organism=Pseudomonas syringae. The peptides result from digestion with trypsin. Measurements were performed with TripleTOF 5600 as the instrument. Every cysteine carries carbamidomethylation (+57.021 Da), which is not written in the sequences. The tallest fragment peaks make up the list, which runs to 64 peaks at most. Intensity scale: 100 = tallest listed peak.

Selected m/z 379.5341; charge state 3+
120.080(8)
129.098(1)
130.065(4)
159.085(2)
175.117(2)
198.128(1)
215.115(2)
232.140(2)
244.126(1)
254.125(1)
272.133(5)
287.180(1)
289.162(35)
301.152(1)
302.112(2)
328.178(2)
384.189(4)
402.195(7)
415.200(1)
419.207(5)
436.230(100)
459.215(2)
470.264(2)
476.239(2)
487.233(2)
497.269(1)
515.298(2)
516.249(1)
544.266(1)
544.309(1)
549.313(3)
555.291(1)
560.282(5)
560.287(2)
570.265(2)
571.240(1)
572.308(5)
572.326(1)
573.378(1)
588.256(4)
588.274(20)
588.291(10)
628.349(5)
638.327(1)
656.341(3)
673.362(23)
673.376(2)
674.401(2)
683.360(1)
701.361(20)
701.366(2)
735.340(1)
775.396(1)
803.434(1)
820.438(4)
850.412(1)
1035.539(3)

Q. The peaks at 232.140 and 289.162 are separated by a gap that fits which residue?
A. Measured gap 57.022 versus residue mass 57.021: a match to glycine (G).

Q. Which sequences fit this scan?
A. TGKDWIFGGR
Estimated probability: 99%

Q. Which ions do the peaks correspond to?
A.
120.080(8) immonium F
129.098(1) ?
130.065(4) ?
159.085(2) ?
175.117(2) y1
198.128(1) ?
215.115(2) y2-NH3
232.140(2) y2
244.126(1) ?
254.125(1) ?
272.133(5) y3-NH3
287.180(1) ?
289.162(35) y3
301.152(1) int. GKD
302.112(2) int. DW
328.178(2) ?
384.189(4) b4-H2O
402.195(7) b4
415.200(1) int. DWI
419.207(5) y4-NH3
436.230(100) y4
459.215(2) ?
470.264(2) ?
476.239(2) ?
487.233(2) int. GKDW
497.269(1) ?
515.298(2) ?
516.249(1) ?
544.266(1) ?
544.309(1) ?
549.313(3) y5
555.291(1) ?
560.282(5) a5
560.287(2) ?
570.265(2) b5-H2O
571.240(1) ?
572.308(5) ?
572.326(1) ?
573.378(1) ?
588.256(4) ?
588.274(20) b5
588.291(10) ?
628.349(5) ?
638.327(1) ?
656.341(3) ?
673.362(23) a6
673.376(2) ?
674.401(2) ?
683.360(1) b6-H2O
701.361(20) b6
701.366(2) ?
735.340(1) ?
775.396(1) ?
803.434(1) ?
820.438(4) ?
850.412(1) y7
1035.539(3) y9

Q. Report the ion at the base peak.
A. At m/z 436.230 the ion is y4, which denotes the last 4 residues (FGGR), charge 1+.

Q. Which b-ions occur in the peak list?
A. b4, b5 and b6.